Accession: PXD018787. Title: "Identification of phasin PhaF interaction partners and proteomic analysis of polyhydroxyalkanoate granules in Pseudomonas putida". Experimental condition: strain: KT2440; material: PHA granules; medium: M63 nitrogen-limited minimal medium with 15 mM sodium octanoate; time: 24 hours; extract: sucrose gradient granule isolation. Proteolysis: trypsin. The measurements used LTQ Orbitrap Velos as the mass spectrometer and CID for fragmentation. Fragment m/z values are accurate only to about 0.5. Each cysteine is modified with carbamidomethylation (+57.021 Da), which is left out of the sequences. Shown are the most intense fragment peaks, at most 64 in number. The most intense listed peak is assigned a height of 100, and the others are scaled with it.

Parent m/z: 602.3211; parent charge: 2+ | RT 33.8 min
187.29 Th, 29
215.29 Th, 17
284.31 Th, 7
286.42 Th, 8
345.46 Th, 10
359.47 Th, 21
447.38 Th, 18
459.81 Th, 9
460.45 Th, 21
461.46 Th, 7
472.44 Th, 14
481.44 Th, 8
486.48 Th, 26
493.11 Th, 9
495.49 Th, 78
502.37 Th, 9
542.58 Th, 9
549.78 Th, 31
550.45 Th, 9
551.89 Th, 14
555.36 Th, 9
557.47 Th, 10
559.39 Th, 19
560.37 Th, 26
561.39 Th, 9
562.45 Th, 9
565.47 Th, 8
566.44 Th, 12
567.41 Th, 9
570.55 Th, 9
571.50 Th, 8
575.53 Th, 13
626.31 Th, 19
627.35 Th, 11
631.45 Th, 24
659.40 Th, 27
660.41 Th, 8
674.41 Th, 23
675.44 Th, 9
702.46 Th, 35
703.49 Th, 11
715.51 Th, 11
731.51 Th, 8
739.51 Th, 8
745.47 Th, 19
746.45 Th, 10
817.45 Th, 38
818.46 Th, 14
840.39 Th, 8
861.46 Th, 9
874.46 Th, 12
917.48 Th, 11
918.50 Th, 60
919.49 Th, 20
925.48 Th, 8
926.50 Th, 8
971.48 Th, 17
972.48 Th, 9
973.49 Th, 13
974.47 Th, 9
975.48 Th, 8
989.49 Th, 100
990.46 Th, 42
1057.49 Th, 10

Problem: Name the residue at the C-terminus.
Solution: Lysine, i.e. K.

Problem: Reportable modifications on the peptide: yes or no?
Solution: No, none.

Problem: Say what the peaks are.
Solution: 284.31 y2 +HK; 447.38 y3 +Y; 560.37 y4 +L; 631.45 y5 +A; 702.46 y6 +A; 817.45 y7 +D; 918.50 y8 +T; 459.81 y8(2+); 989.49 y9 +A; 495.49 y9(2+); 551.89 y10(2+) +L; 215.29 b2 +TL; 286.42 b3 +A; 502.37 b5 +TD; 1057.49 b10; 555.36 b6-H2O; 626.31 b7-H2O; 739.51 b8-H2O; 187.29 a2; 561.39 y4 iso1; 703.49 y6 iso1; 818.46 y7 iso1; 919.49 y8 iso1; 990.46 y9 iso1

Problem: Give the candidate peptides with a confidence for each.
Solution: TLATDAALYHK (0.99)

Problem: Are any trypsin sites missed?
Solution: Count: 0.

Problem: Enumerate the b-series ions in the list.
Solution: b2, b3, b5 and b10.

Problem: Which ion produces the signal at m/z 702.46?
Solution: The ion y6 accounts for m/z 702.46: the last 6 residues (AALYHK), charge 1+.

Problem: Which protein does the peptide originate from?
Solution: Probable malate:quinone oxidoreductase 1 (mqo1, Q88PU7), residues 470 to 480.